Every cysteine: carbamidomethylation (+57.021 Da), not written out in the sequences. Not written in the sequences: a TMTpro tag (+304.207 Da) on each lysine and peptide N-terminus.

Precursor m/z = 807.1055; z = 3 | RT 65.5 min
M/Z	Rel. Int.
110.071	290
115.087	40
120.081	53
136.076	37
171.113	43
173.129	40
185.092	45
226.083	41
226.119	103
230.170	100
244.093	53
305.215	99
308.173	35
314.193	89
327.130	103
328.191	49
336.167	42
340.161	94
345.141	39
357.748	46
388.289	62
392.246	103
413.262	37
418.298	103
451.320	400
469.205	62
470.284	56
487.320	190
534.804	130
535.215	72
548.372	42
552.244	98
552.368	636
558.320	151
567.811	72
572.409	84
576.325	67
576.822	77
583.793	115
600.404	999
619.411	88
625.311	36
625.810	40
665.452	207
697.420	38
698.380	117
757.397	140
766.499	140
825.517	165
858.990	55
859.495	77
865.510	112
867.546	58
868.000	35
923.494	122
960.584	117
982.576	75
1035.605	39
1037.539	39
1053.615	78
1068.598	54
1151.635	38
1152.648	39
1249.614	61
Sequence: LS[+79.9663]LPQNETVADTTLTK
Match confidence: secure, 99%
Modified residues: phosphorylation on S2
Elemental formula: C90[13C]14H178N21[15N]4O37P
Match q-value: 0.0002
Source protein: Echinoderm microtubule-associated protein-like 4 (EML4, Q9HC35)
Residues: 868-883
Species: Homo sapiens
Precursor neutral mass: 2418.295 Da
Order taken from the database: S2-L3, P4-Q5, E7-V9
Peak identities: 171.11: internal VA; 226.08: internal NE-H2O; 226.12: internal PQ; 244.09: internal NE; 305.22: whole tag; 327.13: internal NET-H2O; 340.16: internal PQN; 345.14: internal NET; 418.30: b1; 451.32: y1; 469.21: internal PQNE; 487.32: b2-H3PO4; 552.37: y2; 600.40: b3-H3PO4; 665.45: y3; 698.38: b3; 766.50: y4; 825.52: b5-H3PO4; 867.55: y5; 923.49: b5; 982.58: y6; 1035.61: y7-H2O; 1037.54: b6; 1053.62: y7; 1068.60: b7-H3PO4; 1249.61: b8-H2O

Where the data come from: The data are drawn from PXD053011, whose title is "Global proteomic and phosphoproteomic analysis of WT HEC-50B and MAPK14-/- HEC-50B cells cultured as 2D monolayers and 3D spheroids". The biological source of the sample is Homo sapiens. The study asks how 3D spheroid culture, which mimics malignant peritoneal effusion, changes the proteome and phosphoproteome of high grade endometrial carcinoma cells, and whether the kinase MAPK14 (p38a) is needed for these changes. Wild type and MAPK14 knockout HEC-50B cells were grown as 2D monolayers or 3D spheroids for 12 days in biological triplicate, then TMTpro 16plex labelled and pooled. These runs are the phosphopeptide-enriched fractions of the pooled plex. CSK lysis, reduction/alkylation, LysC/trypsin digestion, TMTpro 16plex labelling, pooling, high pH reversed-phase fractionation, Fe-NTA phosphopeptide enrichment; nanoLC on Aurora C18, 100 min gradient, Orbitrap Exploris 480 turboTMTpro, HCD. enzyme=trypsin. Instrument = Orbitrap Exploris 480; fragmentation = HCD.